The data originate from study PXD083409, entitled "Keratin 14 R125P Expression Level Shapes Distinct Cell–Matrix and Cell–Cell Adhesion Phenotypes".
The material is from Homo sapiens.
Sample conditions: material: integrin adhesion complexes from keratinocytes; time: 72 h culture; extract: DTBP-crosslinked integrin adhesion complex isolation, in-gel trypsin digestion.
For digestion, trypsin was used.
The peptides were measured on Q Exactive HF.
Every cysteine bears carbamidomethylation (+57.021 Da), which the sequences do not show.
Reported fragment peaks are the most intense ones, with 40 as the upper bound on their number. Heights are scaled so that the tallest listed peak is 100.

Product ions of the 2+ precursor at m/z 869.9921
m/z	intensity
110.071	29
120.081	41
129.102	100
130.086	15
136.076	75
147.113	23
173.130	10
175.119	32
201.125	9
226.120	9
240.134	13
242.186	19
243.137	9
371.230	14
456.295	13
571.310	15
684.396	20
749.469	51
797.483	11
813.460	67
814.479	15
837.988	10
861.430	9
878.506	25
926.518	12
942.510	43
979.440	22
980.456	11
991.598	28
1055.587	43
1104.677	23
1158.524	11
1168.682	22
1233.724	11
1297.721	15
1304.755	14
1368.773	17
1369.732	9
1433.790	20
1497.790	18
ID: LKEAELLEPLM[+15.9949]PAIR [99%]
Monoisotopic mass: 1737.9699 Da; Precursor mass error: -0.1 ppm; Intensity explained: 56%; Bonds covered: 9 of 14; Source protein: Coatomer subunit beta (COPB1, P53618); Position in protein: 127-141; Neutral mass: 1737.970 Da; Residues the ladder does not order: L1-K2, P9-M11, P12-I14
Annotated peaks: 813.460: y_7, 749.469: y_7-CH4SO, 942.510: y_8, 1055.587: y_9, 175.119: y_1, 991.598: y_9-CH4SO, 878.506: y_8-CH4SO, 1104.677: y_10-CH4SO, 1168.682: y_10, 684.396: b_6, 1433.790: b_13-H2O, 242.186: b_2, 1497.790: y_13, 1368.773: y_12, 571.310: b_5, 1297.721: y_11, 371.230: b_3, 1304.755: y_12-CH4SO, 456.295: y_4, 926.518: b_8, 1233.724: y_11-CH4SO, 797.483: b_7